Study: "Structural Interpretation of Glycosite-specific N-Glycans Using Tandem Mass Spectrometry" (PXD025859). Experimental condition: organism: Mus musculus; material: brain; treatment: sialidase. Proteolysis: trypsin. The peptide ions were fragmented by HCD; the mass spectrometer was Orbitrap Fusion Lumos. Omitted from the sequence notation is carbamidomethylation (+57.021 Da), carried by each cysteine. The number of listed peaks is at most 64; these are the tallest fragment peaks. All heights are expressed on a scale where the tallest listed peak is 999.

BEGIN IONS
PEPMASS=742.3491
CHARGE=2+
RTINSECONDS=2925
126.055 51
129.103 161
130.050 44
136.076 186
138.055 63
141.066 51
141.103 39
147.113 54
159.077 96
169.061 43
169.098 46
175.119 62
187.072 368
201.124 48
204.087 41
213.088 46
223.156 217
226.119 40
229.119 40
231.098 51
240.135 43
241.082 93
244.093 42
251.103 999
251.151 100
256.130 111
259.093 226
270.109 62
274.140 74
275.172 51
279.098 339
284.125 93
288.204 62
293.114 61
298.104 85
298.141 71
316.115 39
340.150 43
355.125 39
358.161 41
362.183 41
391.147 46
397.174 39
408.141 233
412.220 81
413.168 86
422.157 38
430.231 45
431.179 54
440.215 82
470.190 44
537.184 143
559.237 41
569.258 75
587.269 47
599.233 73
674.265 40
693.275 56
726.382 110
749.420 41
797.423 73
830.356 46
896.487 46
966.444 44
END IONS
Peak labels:
y6	726.382
y7	797.423
b3	270.109
y2	288.204
y1	175.119
y8	896.487
Proposed peptide: GPDCSAVAPPEDLR
Estimated confidence: likely
Measured neutral mass: 1482.684 Da